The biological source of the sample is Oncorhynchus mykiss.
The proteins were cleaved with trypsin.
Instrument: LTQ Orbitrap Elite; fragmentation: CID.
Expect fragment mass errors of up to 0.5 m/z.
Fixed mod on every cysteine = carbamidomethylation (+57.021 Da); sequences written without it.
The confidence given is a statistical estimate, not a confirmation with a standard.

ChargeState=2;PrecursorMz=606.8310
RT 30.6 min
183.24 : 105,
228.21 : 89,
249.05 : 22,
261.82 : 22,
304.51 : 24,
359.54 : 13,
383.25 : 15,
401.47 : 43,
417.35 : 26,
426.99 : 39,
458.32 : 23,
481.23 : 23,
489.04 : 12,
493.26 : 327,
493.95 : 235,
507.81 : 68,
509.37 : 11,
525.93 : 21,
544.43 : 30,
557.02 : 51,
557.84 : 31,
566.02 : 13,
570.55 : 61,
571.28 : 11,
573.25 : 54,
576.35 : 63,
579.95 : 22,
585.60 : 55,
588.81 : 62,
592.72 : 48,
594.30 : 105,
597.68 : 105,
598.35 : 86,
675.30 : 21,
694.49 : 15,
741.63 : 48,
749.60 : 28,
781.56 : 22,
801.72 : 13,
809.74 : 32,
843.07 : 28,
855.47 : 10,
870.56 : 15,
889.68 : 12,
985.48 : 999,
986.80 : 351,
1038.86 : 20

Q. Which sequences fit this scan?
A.
* VKPSSEPAIER	confident, 98%

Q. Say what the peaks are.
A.
m/z 228.21: b2+
m/z 401.47: y7++
m/z 417.35: y3+
m/z 481.23: b5-H2O+
m/z 493.26: y9++
m/z 597.68: precursor-H2O++
m/z 985.48: y9+

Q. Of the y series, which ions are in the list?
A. y3, y7 and y9.

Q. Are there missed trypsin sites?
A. Missed sites: 0.

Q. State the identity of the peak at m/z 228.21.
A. What appears at m/z 228.21 is b2+, namely the first 2 residues (VK), charge 1+.